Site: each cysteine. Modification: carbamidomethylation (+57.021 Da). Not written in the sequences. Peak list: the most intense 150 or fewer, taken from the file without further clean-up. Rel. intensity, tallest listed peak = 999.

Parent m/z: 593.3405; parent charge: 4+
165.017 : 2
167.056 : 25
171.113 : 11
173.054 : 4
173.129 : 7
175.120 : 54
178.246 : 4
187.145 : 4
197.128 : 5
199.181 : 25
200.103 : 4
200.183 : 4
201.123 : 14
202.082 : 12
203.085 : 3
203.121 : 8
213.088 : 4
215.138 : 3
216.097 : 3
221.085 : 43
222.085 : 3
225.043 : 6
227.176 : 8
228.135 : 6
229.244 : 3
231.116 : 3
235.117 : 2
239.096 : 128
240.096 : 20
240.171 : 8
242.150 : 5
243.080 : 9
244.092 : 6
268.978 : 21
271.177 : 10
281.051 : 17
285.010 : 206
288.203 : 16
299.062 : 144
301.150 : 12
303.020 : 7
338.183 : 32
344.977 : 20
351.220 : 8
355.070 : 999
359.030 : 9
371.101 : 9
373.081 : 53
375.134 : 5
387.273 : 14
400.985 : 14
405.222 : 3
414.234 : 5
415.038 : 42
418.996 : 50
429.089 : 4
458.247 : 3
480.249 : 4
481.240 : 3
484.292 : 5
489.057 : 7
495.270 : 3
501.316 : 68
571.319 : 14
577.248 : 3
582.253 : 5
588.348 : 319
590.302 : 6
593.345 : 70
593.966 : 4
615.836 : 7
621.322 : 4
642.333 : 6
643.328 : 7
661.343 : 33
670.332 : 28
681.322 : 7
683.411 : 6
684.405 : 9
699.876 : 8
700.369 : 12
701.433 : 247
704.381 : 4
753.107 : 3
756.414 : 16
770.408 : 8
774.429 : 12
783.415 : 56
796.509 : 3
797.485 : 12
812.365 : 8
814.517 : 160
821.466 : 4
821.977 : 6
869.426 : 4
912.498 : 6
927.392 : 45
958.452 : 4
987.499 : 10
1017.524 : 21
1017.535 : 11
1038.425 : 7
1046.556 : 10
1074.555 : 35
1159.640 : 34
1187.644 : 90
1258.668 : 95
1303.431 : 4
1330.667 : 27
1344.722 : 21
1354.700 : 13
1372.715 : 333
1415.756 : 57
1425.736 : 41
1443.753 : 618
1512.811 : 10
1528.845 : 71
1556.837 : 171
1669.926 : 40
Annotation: 175.12 [y1], 288.20 [y2], 387.27 [y3], 501.32 [y4], 588.35 [y5], 701.43 [y6], 351.22 [y6^2], 814.52 [y7], 171.11 [b2], 670.33 [b6], 783.42 [b7], 1017.52 [b9], 1074.56 [b10], 1187.64 [b11], 1258.67 [b12], 1372.72 [b13], 458.25 [b13^3], 1443.75 [b14], 1556.84 [b15], 1669.93 [b16], 271.18 [y2-17], 484.29 [y4-17], 571.32 [y5-17], 684.41 [y6-17], 796.51 [y7-18], 797.49 [y7-17], 621.32 [b12-17^2], 1354.70 [b13-18], 1425.74 [b14-18], 770.41 [b15-17^2], 642.33 [a6], 1046.56 [a10], 1159.64 [a11], 1344.72 [a13], 1415.76 [a14], 1528.85 [a15], 593.35 [p^4], 173.13 [IS-28 internal], 199.18 [LL-28 internal], 201.12 [IS internal], 202.08 [SN internal], 216.10 [SQ internal], 227.18 [LL internal], 242.15 [GLA internal], 301.15 [SNV internal], 405.22 [IPHG internal], 414.23 [ISNV internal], 495.27 [FHIP internal], 590.30 [PHGLAN internal], 200.18 [LL-28 internal iso1], 203.09 [SN internal iso1]
Possible sequences:
1. LGSQFHIPHGLANALLISNVIR | very strong
Formula: C108H176N32O28
Error: -0.1 ppm
Backbone bonds with an ion: 16 of 21
Precursor neutral mass: 2369.333 Da
Residues whose order the peaks leave open: L1-G2, S3-H6, P8-H9

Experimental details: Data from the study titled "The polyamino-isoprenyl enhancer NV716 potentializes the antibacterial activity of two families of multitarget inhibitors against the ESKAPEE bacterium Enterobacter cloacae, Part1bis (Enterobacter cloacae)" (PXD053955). The sample was prepared from Enterobacter cloacae. Digested with trypsin. The instrument used was Q Exactive Plus. Charge deconvolution was applied to those fragments whose charge was readable.